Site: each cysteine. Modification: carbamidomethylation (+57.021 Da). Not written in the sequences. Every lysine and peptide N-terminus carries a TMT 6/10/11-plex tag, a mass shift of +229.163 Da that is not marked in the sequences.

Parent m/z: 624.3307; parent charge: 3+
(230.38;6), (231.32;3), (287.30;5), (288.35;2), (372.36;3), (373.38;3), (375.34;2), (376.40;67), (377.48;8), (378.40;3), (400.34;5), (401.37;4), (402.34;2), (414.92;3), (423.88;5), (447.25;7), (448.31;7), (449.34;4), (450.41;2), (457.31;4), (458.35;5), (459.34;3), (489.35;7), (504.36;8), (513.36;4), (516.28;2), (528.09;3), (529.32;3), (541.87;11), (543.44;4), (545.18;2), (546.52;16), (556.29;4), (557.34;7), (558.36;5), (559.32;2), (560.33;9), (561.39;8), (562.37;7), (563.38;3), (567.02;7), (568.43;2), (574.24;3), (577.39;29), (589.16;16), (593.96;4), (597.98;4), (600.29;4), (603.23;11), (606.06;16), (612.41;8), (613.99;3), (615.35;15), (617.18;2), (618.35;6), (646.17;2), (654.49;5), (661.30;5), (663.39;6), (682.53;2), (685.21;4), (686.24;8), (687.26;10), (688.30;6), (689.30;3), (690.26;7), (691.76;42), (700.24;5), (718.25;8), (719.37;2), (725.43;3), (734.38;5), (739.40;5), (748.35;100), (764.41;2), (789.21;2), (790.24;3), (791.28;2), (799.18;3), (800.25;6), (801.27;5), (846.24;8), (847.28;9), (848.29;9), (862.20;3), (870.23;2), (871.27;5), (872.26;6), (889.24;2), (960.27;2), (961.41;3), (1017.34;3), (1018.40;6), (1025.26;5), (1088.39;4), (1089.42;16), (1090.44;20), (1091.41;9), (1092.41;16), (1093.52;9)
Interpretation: SSLEDTYGAGDGLK
Chance of being right: 0.99
Not ruled out: nothing close
Precursor mass error: -1.2 ppm; Matched intensity: 38%; Bonds covered: 6 of 13; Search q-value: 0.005; Source protein: IQ motif and SEC7 domain-containing protein 2 (Iqsec2, Q5DU25); Protein positions: 1113-1126; Neutral mass: 1869.970 Da; Order not shown by the fragments: S1-G8
Annotation:
y1	376.40
y1 M+1	377.48
b7-H2O^2	504.36
b8^2	541.87
y3	546.52
b9^2	577.39
b10^2	606.06
b12^2	691.76
b13^2	748.35

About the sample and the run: Source species: Mus musculus. Protease for the digest: trypsin. Fragment ions were generated by CID. MS2 resolution: low (0.5 m/z tolerance).